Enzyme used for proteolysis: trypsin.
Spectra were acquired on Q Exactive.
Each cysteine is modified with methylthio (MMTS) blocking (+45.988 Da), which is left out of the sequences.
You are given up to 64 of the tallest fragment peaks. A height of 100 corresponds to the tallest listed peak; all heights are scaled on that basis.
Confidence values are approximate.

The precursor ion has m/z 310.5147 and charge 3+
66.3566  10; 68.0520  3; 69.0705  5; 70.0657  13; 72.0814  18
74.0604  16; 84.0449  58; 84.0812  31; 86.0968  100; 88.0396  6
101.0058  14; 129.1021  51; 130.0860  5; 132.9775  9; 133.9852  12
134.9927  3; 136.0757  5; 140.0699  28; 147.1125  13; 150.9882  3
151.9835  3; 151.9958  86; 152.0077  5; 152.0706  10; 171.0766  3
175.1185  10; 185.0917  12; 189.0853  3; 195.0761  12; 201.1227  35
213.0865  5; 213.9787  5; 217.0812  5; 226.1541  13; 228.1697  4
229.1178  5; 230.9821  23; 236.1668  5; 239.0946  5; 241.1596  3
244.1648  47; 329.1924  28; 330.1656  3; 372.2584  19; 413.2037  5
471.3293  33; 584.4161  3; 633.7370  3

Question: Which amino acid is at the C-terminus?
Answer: Lysine, written K.

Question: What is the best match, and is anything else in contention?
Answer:
1. ETDIVKPK (confidence 0.99)

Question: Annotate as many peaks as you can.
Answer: 86.0968 immonium L/I | 84.0449 immonium E-H2O | 129.1021 y1-H2O | 244.1648 y2 | 471.3293 y4 | 84.0812 immonium K-NH3 | 372.2584 y3 | 72.0814 immonium V | 74.0604 y1 2+ | 147.1125 y1 | 70.0657 immonium P | 226.1541 y2-H2O | 88.0396 immonium D | 213.0865 b2-H2O | 130.0860 y1-NH3 | 236.1668 y4 2+ | 330.1656 internal-TDI | 584.4161 y5

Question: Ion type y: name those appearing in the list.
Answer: y1, y2, y3, y4 and y5.

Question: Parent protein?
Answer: Multiprotein-bridging factor 1 (MBF1, O14467), residues 68 to 75.